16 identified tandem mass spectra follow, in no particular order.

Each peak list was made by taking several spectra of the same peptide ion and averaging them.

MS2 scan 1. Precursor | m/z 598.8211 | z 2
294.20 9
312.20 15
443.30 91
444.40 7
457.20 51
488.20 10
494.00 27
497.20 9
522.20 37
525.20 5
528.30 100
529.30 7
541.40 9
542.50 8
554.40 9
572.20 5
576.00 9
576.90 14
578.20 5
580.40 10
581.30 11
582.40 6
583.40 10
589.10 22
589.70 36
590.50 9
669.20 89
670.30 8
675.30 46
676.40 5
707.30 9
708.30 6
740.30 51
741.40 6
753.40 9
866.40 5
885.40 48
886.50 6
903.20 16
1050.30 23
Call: Q(pyro)VTPLFAYFK - secure
Mods: cyclisation to pyroglutamate on Q1
Bonds covered: 7 of 9
Species: Rattus norvegicus
Fragment assignments: y4 at 528.30, y7++ at 443.30, b6 at 669.20, b7 at 740.30, y3 at 457.20, y7 at 885.40, y5 at 675.30, b5 at 522.20, precursor-H2O++ at 589.70, y8++ at 494.00, b9 at 1050.30, b8 at 903.20, b3 at 312.20, y2 at 294.20, b6 isotope at 670.30, y4 isotope at 529.30, b7 isotope at 741.40, y5 isotope at 676.40

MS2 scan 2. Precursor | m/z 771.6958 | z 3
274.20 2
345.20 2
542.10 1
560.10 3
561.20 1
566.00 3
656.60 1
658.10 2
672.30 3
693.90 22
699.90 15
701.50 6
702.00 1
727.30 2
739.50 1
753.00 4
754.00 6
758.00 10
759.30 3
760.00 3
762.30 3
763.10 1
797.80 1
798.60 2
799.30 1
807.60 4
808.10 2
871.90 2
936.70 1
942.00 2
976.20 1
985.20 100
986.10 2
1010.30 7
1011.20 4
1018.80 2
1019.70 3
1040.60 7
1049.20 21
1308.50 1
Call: SEQPEEVLSSEEETAGVEHVK - probable
Mods: none
Bonds covered: 6 of 20
Species: Rattus norvegicus
Fragment assignments: y18++ at 985.20, y19-H2O+++ at 693.90, y19++ at 1049.20, y19+++ at 699.90, y14++ at 758.00, y13++ at 701.50, y15++ at 807.60, a6 at 672.30, y15-H2O++ at 798.60, b3 at 345.20, y16++ at 871.90

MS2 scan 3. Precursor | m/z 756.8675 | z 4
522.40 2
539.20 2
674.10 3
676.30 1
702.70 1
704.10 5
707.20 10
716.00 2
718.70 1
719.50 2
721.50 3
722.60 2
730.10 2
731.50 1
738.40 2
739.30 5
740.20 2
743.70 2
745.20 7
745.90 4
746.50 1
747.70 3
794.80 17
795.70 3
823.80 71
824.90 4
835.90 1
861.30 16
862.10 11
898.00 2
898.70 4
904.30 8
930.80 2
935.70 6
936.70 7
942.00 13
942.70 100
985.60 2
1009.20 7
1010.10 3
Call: TVDQISPEEGTRPHFITC(cam)TVEHDSIR - probable
Mods: carbamidomethylation on C18
Bonds covered: 2 of 25
Species: Rattus norvegicus
Fragment assignments: y21+++ at 823.80, y22+++ at 861.30

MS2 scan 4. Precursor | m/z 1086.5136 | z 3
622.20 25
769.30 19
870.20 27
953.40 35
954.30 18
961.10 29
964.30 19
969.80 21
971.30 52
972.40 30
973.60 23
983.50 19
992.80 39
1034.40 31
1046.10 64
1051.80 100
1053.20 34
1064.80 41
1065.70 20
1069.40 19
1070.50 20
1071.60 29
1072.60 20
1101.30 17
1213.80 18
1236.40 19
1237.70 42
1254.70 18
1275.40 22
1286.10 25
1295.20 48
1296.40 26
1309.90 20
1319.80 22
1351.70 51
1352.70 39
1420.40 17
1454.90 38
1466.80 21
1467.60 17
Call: VIITEIDPINALQAAM(ox)EGYEVTTM(ox)DEAC(cam)K - probable
Mods: oxidation on M16, oxidation on M24 and carbamidomethylation on C28
Bonds covered: 10 of 28
Species: Rattus norvegicus
Fragment assignments: y8 at 971.30, y24++ at 1351.70, y23++ at 1295.20, y22++ at 1237.70, y8 isotope at 972.40, y7 at 870.20, y23-H2O++ at 1286.10, y5 at 622.20, y26++ at 1466.80, y9 at 1070.50, y17++ at 983.50, y6 at 769.30

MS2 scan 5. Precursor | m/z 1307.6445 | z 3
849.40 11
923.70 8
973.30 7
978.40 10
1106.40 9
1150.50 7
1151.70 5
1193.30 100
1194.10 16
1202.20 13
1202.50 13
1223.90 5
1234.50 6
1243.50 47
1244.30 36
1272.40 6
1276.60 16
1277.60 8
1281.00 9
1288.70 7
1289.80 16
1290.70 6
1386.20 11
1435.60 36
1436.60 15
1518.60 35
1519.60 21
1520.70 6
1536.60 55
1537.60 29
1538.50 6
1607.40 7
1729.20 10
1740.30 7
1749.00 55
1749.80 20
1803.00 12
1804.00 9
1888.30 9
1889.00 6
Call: VDPIPWNQAEGDLTPDEVVDLVNQGLQEGEQAFGIK - probable
Mods: none
Bonds covered: 13 of 35
Species: Rattus norvegicus
Fragment assignments: y22++ at 1193.30, b14 or b28++ at 1536.60, y32++ at 1749.00, y23++ at 1243.50, b13 at 1435.60, y14 at 1518.60, y12 at 1276.60, b13 isotope at 1436.60, b22++ at 1202.20, b33++ at 1803.00, y26++ at 1386.20, y8 at 849.40, b32++ at 1729.20, y9 at 978.40, b35++ at 1888.30, y10 at 1106.40, y12 isotope at 1277.60, y30++ at 1607.40, b10 at 1150.50, y23-H2O++ at 1234.50, b10 isotope at 1151.70

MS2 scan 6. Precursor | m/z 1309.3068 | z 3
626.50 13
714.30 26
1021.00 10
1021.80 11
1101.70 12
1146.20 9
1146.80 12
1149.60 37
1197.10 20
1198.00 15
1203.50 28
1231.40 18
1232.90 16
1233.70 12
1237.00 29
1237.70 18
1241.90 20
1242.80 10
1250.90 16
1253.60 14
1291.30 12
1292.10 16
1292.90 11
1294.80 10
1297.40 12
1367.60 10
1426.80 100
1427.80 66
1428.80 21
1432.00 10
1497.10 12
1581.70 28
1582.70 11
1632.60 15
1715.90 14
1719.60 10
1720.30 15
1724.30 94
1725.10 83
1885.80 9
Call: SMTC(cam)PSTGLEEDILTHIGNVASSVPVENFTIHGGLSR - probable
Mods: carbamidomethylation on C4
Bonds covered: 12 of 36
Species: Rattus norvegicus
Fragment assignments: y13 at 1426.80, y33++ at 1724.30, y13 isotope at 1427.80, y35+++ at 1237.00, y30++ at 1581.70, y13++ at 714.30, b24-H2O++ at 1241.90, y23++ or y34-H2O+++ at 1197.10, b24++ at 1250.90, y24++ at 1253.60, y6 at 626.50, y10 at 1101.70, b32++ at 1719.60, y26++ at 1367.60, y27++ at 1432.00, b17 at 1885.80, y22++ at 1146.20

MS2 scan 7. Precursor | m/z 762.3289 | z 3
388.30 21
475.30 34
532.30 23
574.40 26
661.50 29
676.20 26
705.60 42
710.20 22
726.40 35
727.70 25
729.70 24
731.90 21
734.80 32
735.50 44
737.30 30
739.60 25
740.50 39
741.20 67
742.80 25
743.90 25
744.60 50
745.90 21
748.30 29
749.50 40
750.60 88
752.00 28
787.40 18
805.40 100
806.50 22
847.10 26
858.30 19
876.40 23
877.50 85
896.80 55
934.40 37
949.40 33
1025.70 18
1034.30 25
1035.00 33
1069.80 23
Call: SEDSLGSEAGC(cam)EEEGSSVSGLAK - secure
Mods: carbamidomethylation on C11
Bonds covered: 10 of 22
Fragment assignments: y18++ at 877.50, y15++ or b14++ at 741.20, b18-H2O++ at 896.80, y14++ at 705.60, y10 at 934.40, y5 at 475.30, b19++ at 949.40, y8 at 748.30, y7 at 661.50, y6 at 574.40, b7 or b13++ at 676.20, b21++ at 1034.30, b5 or y11++ at 532.30, b9 at 876.40, b22++ at 1069.80, y4 at 388.30, b14-H2O++ or y15-H2O++ at 731.90, b9-H2O at 858.30, y9-H2O or b8-H2O at 787.40

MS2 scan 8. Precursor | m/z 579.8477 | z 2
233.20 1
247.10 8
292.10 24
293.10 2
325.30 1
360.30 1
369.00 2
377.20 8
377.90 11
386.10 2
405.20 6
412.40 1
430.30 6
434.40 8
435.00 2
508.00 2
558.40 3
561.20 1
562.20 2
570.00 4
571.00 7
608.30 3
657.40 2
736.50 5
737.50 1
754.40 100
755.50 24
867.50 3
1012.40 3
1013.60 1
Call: SGFIPVKPSVK - secure
Mods: none
Bonds covered: 4 of 10
Species: Rattus norvegicus
Fragment assignments: y7 at 754.40, b3 at 292.10, y7 isotope at 755.50, y7++ at 377.90, y8++ at 434.40, a4 at 377.20, precursor-H2O++ at 571.00, b4 at 405.20, y4 at 430.30, y7-H2O at 736.50, y5 at 558.40, y8 at 867.50

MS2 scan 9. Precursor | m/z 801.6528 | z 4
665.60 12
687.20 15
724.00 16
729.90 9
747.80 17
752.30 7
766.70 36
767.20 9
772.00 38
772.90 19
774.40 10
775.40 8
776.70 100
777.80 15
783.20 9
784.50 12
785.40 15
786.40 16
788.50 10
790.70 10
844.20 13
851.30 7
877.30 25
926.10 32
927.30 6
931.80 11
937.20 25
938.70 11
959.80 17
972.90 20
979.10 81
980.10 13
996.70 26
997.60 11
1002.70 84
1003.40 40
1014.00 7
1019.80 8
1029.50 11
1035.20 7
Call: TPAGTFVTLEEGKGDLEEYGHDLLHTVFK - secure
Mods: none
Bonds covered: 7 of 28
Species: Rattus norvegicus
Fragment assignments: y27+++ at 1002.70, y26+++ at 979.10, y24+++ at 926.10, y16++ at 937.20, y18++ at 1029.50, y19+++ or y12++ at 729.90, b15++ at 752.30, y14++ at 851.30, y28+++ at 1035.20

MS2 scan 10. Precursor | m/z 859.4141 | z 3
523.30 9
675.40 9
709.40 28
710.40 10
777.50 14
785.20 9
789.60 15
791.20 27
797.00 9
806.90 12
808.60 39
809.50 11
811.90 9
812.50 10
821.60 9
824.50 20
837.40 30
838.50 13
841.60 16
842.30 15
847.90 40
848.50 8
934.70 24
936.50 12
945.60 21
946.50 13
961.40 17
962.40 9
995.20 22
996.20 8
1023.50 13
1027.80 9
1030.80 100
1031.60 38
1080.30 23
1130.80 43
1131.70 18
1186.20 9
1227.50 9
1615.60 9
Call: STQTVAVHHPQYGFSVQGEYQGR - secure
Mods: none
Bonds covered: 14 of 22
Fragment assignments: y18++ at 1030.80, y20++ at 1130.80, y14++ at 808.60, y7 at 837.40, y6 at 709.40, b17++ at 934.70, y19++ at 1080.30, y17++ at 995.20, y16++ at 945.60, b8 at 824.50, b9 at 961.40, b14++ at 777.50, y7 isotope at 838.50, y9 at 1023.50, y8 at 936.50, y6 isotope at 710.40, y21+++ at 797.00, b19++ at 1027.80, y11 at 1227.50, b15-H2O++ at 811.90, b12++ at 675.40, b9 isotope at 962.40, y4 at 523.30

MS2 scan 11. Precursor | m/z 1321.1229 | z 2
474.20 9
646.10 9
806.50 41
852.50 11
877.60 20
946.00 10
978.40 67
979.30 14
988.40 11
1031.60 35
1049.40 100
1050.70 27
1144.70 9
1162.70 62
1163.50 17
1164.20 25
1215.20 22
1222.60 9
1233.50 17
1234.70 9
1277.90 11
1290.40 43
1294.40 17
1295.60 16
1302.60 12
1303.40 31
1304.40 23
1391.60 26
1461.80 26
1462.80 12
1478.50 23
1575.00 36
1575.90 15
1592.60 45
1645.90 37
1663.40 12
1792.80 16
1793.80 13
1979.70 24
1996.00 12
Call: TIYDVAWC(cam)QLTGALATAC(cam)GDDAIR - probable
Mods: carbamidomethylation on C8 and carbamidomethylation on C18
Bonds covered: 10 of 23
Species: Rattus norvegicus
Fragment assignments: y10 at 1049.40, y9 at 978.40, y11 at 1162.70, b14 at 1592.60, y13 at 1290.40, y7 at 806.50, b15-H2O at 1645.90, b13-H2O at 1461.80, y14 at 1391.60, y8 at 877.60, y12 or b10-NH3 at 1233.50, y11 isotope at 1163.50, y17 at 1792.80, y9 isotope at 979.30, y17 isotope at 1793.80, b13-H2O isotope at 1462.80, b18 at 1996.00, y6 or y13++ at 646.10, a10 at 1222.60, y4 at 474.20

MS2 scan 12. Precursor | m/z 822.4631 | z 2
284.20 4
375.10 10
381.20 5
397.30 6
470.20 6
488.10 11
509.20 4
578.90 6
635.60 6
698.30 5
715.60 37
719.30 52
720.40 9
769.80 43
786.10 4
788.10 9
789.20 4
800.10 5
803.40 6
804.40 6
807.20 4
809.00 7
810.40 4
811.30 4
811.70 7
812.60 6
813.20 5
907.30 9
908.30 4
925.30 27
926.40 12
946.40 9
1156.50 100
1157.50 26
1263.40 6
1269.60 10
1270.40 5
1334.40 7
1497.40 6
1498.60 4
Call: TLC(cam)LPLQVPLQAYK - secure
Mods: carbamidomethylation on C3
Bonds covered: 7 of 13
Fragment assignments: y10 at 1156.50, y6 at 719.30, y12++ at 715.60, b8 at 925.30, y10 isotope at 1157.50, b8 isotope at 926.40, b4 at 488.10, y11 at 1269.60, b3 at 375.10, b8-H2O at 907.30, y8 at 946.40, y6 isotope at 720.40, y10++ at 578.90, b11 at 1263.40, b4-H2O at 470.20, y11 isotope at 1270.40, b6 at 698.30, y3 at 381.20, y4 at 509.20

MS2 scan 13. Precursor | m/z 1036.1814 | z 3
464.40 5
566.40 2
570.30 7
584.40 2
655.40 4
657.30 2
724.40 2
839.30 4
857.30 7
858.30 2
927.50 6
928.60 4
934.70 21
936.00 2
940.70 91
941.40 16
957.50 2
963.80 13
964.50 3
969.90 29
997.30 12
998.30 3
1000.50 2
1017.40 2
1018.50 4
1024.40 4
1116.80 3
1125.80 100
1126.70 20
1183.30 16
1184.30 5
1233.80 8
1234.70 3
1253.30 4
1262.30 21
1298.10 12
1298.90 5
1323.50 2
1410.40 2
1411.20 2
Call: SLSPQAGTDPC(cam)PPEAAVC(cam)LLDGSKPVNLGR - probable
Mods: carbamidomethylation on C11 and carbamidomethylation on C18
Bonds covered: 10 of 29
Fragment assignments: y21++ at 1125.80, y27+++ at 940.70, y28+++ at 969.90, y24++ at 1262.30, y27-H2O+++ at 934.70, y22++ at 1183.30, y28-H2O+++ or y28-NH3+++ at 963.80, y25++ at 1298.10, y19++ at 997.30, y23++ at 1233.80, b9 at 857.30, y9 at 927.50, y9++ at 464.40, y24-H2O++ at 1253.30, y9 isotope at 928.60, b9-H2O at 839.30, y6 at 655.40, y27++ at 1410.40, b8-H2O at 724.40, b6-H2O at 566.40, b9 isotope at 858.30, b6 at 584.40

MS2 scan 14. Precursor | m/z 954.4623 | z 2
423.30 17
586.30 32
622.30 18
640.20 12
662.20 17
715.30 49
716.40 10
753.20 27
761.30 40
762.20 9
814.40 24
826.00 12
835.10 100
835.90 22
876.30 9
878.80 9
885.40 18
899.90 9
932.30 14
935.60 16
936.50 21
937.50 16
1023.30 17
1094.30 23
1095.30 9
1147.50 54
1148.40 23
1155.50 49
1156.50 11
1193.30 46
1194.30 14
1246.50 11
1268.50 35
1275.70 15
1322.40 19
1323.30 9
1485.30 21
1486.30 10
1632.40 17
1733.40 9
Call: Q(pyro)QPPDLVDFAVEYFTR - secure
Mods: cyclisation to pyroglutamate on Q1
Bonds covered: 9 of 15
Species: Rattus norvegicus
Fragment assignments: y14++ at 835.10, y9 at 1147.50, y5 at 715.30, b11 at 1193.30, b7 at 761.30, y4 at 586.30, y6 at 814.40, b10 at 1094.30, y9 isotope at 1148.40, b12 at 1322.40, y7 at 885.40, b6 at 662.20, b9 at 1023.30, y3 at 423.30, b11 isotope at 1194.30, y14-H2O++ at 826.00, y10 at 1246.50, y5 isotope at 716.40, b10 isotope at 1095.30, b8 at 876.30, b12 isotope at 1323.30, b7 isotope at 762.20

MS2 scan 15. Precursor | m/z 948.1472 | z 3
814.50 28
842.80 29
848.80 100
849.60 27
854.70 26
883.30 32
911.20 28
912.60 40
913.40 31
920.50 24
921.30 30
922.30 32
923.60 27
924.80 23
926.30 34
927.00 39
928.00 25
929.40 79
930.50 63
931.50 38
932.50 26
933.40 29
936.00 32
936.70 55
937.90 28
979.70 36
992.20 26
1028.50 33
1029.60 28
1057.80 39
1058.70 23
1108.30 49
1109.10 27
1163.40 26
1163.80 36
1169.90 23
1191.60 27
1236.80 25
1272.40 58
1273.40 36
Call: WLAEQTGVHIIAGAGFYVDATHSAATR - probable
Mods: none
Bonds covered: 12 of 26
Species: Rattus norvegicus
Fragment assignments: y9 at 929.40, y25++ at 1272.40, y22++ at 1108.30, y21++ at 1057.80, y19++ at 979.70, y10 at 1028.50, y8 at 814.50, y18++ at 911.20, y11 at 1191.60, y17++ at 854.70, y24++ at 1236.80, b22++ at 1169.90

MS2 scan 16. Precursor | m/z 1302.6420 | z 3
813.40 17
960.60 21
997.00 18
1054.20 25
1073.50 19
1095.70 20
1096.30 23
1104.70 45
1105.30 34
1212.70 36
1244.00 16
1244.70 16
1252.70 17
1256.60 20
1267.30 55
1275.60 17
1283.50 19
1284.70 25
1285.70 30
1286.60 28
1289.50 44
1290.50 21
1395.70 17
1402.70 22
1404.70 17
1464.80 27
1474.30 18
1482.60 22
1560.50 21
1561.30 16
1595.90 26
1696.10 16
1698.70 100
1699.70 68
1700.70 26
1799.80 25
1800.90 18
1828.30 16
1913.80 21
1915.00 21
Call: VM(ox)AVDALASSHPLSSPANEVNTPAQISELFDSITYSK - probable
Mods: oxidation on M2
Bonds covered: 11 of 36
Species: Rattus norvegicus
Fragment assignments: y15 at 1698.70, y15 isotope at 1699.70, b22++ at 1104.70, y11 at 1289.50, y22++ at 1212.70, b29-H2O++ or y27-NH3++ at 1464.80, y30++ or b31-H2O++ at 1595.90, b21++ at 1054.20, y16 at 1799.80, b15 at 1482.60, y12 at 1402.70, y17 at 1913.80, y29++ at 1560.50, y17 isotope at 1915.00, y23++ at 1256.60, y9 at 1073.50, y16 isotope at 1800.90, b20++ at 997.00, y26++ at 1404.70, b25++ at 1252.70, b14 or y26-H2O++ at 1395.70, y7 at 813.40, b25-NH3++ or b25-H2O++ at 1244.00, b35-NH3++ or b35-H2O++ at 1828.30

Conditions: The sample was obtained from Rattus norvegicus. Acquired with CID fragmentation. Fragment tolerance: 0.5 m/z.